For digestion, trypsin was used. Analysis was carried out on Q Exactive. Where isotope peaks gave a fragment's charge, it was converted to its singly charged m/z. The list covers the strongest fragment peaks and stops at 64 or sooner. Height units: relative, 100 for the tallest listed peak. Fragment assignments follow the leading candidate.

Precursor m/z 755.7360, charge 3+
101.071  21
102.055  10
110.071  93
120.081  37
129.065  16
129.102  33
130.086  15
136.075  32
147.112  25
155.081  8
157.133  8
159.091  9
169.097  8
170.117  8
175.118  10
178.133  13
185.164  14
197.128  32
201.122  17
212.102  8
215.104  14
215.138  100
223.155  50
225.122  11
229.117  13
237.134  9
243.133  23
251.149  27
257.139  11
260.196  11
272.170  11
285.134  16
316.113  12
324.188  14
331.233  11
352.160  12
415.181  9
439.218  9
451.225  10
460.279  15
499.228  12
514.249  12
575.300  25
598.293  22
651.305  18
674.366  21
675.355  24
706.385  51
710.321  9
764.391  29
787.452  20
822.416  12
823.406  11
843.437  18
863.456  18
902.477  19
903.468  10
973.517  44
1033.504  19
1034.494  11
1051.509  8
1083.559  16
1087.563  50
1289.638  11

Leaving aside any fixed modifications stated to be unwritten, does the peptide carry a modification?
No modification to report.

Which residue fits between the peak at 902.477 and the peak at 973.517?
The distance between the peaks is 71.040, which fits the residue mass of alanine (A), 71.037.

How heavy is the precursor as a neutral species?
2264.186 Da. Working: subtract the proton mass 1.00728 from the m/z, then multiply by 3.

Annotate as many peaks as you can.
y1 +K = 147.112, y2 +L = 260.196, y3 +A = 331.233, y4 +E = 460.279, y5 +D = 575.300, y6 +V = 674.366, y7 +L = 787.452, y8 +D = 902.477, y9 +A = 973.517, b2 +EI = 243.133, b9 = 1051.509, y1-H2O = 129.102, y1-NH3 = 130.086, y10-H2O = 1083.559, b2-H2O = 225.122, b3-H2O = 324.188, b4-H2O = 439.218, b7-H2O = 822.416, b9-H2O = 1033.504, b9-NH3 = 1034.494, a1 = 102.055, a2 = 215.138, int DL-CO = 201.122, int PN = 212.102, int DL = 229.117, int VH = 237.134, int HF-CO = 257.139, int HF = 285.134, int DEA = 316.113, int DVH = 352.160, int VDEA = 415.181, int VDVH = 451.225, int DVHF = 499.228, imm. Q = 101.071, imm. H = 110.071, imm. F = 120.081

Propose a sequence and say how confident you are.
EIVDVHFPNLQADLVDEALK, 90%

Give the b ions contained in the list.
b2 and b9.

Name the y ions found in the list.
y1, y2, y3, y4, y5, y6, y7, y8 and y9.

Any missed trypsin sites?
Zero.

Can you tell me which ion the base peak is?
What appears at m/z 215.138 is a2, namely the first 2 residues (EI), charge 1+, minus CO.